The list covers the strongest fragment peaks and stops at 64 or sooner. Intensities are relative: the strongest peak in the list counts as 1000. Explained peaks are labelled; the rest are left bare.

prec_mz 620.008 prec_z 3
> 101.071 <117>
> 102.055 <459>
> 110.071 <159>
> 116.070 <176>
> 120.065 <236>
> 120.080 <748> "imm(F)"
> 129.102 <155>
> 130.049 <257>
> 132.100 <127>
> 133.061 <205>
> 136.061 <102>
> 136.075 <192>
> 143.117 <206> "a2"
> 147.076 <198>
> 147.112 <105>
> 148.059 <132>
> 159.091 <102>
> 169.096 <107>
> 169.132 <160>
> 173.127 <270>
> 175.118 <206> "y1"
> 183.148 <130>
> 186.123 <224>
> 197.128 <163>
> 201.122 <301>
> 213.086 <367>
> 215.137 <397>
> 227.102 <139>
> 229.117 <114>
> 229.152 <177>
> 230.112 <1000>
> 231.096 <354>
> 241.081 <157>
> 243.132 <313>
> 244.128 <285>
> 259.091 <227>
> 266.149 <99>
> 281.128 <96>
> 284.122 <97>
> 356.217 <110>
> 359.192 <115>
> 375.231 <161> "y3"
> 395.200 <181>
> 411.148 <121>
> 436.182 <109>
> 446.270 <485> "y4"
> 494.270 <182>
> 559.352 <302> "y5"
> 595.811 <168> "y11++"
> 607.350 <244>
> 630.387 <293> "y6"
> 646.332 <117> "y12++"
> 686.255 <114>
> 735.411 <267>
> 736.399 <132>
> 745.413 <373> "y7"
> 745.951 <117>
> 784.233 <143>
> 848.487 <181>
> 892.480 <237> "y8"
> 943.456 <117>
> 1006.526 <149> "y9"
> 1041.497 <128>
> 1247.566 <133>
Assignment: GLPVSLTPSNFDALATVR
Reliability: confident, 99%
Calculated mass: 1856.9996 Da; Matched intensity: 25%; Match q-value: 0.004; Source protein: Phage capsid protein (GXM18_17890, A0ABX6JAP0); Taxon: Blautia producta; Observed mass: 1857.002 Da

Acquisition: The sample originates from Blautia producta ATCC 27340 = DSM 2950. Sample details: strain: DSM 2950; genome: CP039126; material: cells; time: exponential phase; medium: YCFA; extract: low-molecular-weight fraction, basic depletion (ACN/TEAB). Proteins were subjected to digestion with trypsin. Fragmentation by HCD.